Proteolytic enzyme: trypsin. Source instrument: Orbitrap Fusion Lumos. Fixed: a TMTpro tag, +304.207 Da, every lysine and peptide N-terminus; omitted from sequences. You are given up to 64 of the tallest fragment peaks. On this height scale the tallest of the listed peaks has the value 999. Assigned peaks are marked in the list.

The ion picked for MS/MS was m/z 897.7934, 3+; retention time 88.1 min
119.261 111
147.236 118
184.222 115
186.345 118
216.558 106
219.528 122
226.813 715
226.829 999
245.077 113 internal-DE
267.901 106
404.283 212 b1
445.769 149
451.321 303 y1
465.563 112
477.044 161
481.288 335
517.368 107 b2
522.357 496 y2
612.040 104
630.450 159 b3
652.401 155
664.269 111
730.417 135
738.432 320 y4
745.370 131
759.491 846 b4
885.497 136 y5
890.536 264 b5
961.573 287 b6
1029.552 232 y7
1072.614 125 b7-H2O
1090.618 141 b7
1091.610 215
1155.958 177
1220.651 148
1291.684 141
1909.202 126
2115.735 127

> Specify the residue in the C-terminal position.
K, that is, lysine.

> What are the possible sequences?
#1 VLLEMAEEAQDEGSFSEAK [0.99]

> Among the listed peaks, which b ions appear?
b1, b2, b3, b4, b5, b6 and b7.

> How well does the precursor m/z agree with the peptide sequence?
The calculated m/z is 897.7941, so the error is -0.8 ppm.

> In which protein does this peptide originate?
Peptide chain release factor 2 (prfB, Q6MMY2), residues 30 to 48.